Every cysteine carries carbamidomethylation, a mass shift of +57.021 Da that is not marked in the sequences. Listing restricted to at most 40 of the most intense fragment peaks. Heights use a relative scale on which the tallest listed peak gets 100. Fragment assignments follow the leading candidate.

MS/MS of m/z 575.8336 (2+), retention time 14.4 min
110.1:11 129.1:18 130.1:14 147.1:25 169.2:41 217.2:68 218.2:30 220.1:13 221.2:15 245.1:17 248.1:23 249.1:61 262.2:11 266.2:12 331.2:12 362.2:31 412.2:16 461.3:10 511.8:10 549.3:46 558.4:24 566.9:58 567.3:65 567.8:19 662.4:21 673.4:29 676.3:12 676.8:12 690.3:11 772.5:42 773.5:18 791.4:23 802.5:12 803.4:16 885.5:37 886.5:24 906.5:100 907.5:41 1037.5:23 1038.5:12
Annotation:
y1: 147.1
y2: 218.2
y3: 331.2
y6: 558.4
y7: 673.4
y8: 772.5
y9: 885.5
y10²⁺: 511.8
b2: 266.2
y1-H2O: 129.1
b2-H2O: 248.1
b2-NH3: 249.1
b3-NH3: 362.2
b4-NH3: 461.3
b7-NH3: 690.3
b8-H2O: 802.5
b8-NH3: 803.4
p-H2O²⁺: 567.3
Imm-H: 110.1
y8+i: 773.5
y9+i: 886.5
Shortlist:
1) QHLVDGGLIAK (confidence 0.99)
Molecular formula: C51H87N15O15
Monoisotopic mass: 1149.6506 Da
Mass error: +1.8 ppm
Share of listed intensity explained: 48%
Bonds covered: 8 of 10
Protein match: DNA repair and recombination protein RadA (radA, A9A3M0)
Location: 60-70
Organism: Nitrosopumilus maritimus
Precursor neutral mass: 1149.653 Da
Order taken from the database: G6-L8

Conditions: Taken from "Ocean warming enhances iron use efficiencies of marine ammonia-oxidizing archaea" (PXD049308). The origin of the sample is Nitrosopumilus maritimus SCM1. Experimental condition: strain: SCM1; material: whole cells; medium: trace metal clean medium with 1 mM ammonia. The digesting enzyme was trypsin. Data acquired on Orbitrap Fusion. Fragment tolerance: 0.5 m/z.